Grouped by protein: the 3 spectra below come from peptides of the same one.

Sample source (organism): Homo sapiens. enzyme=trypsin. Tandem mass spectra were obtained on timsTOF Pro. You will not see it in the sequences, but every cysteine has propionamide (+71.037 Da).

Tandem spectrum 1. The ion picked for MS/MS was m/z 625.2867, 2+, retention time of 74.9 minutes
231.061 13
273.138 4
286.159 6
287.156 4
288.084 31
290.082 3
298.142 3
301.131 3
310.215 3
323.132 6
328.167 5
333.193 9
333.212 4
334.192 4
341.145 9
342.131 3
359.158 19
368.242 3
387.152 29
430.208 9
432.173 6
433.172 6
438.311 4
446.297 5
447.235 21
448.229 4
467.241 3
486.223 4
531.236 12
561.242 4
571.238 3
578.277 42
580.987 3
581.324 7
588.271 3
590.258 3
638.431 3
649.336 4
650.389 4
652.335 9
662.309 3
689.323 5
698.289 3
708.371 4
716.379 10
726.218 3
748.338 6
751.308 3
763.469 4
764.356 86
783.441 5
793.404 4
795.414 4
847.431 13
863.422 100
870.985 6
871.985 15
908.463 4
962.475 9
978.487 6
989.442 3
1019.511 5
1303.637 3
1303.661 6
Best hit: DDGVVWMNWK
Confidence: 99%
Assignments: 333.193 (y2), 447.235 (y3), 578.277 (y4), 764.356 (y5), 863.422 (y6), 1019.511 (y8), 231.061 (b2), 288.084 (b3), 387.152 (b4), 486.223 (b5), 430.208 (y3-17), 359.158 (a4), 301.131 (NW internal), 432.173 (WMN internal), 531.236 (VWMN internal)

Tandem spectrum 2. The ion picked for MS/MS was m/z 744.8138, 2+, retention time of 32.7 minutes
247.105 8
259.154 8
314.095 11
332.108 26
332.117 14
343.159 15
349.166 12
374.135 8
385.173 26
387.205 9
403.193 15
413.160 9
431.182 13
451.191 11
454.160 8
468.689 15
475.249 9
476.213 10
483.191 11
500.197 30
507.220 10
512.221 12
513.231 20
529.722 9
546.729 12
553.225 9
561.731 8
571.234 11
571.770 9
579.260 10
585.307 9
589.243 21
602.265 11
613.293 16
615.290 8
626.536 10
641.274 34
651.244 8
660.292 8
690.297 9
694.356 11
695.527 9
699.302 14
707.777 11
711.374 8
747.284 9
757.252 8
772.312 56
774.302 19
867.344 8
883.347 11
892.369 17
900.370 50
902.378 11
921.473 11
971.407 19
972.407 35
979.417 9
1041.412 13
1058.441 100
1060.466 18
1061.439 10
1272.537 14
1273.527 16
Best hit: ESDVSAQMEYCR
Confidence: 99%
Assignments: 349.166 (y2), 512.221 (y3), 641.274 (y4), 772.312 (y5), 900.370 (y6), 971.407 (y7), 1058.441 (y8), 529.722 (y8^2), 579.260 (y9^2), 1272.537 (y10), 332.108 (b3), 431.182 (b4), 589.243 (b6), 883.347 (y6-17), 1041.412 (y8-17), 314.095 (b3-18), 413.160 (b4-18), 500.197 (b5-18), 571.234 (b6-18), 699.302 (b7-18)

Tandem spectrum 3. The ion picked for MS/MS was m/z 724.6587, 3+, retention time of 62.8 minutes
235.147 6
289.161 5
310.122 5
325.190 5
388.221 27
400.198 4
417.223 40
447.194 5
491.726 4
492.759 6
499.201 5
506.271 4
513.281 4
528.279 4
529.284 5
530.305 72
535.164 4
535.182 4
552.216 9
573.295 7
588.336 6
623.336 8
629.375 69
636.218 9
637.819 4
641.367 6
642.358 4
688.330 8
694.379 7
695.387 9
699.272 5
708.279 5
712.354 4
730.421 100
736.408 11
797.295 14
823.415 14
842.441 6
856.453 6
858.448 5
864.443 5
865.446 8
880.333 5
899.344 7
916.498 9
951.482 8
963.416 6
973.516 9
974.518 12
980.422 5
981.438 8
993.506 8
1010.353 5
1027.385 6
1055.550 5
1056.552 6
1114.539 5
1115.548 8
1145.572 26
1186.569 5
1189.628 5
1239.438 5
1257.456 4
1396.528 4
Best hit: VYCDMNTEN[Deamidated]GGWTVIQNR
Confidence: 95%
Assignments: 289.161 (y2), 417.223 (y3), 530.305 (y4), 629.375 (y5), 730.421 (y6), 916.498 (y7), 973.516 (y8), 1145.572 (y10), 573.295 (y10^2), 637.819 (y11^2), 688.330 (y12^2), 552.216 (b4), 797.295 (b6), 1027.385 (b8), 400.198 (y3-17), 513.281 (y4-17), 880.333 (b7-18), 1010.353 (b8-17), 1239.438 (b11-17), 235.147 (a2), 535.164 (CDMN internal)

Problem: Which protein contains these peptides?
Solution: Fibrinogen beta chain (FGB, P02675).

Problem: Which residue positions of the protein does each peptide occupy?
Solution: ESDVSAQMEYCR (213-224), VYCDMNTENGGWTVIQNR (268-285), DDGVVWMNWK (462-471).

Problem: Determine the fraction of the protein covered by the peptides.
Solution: 40 out of 491 residues (8%).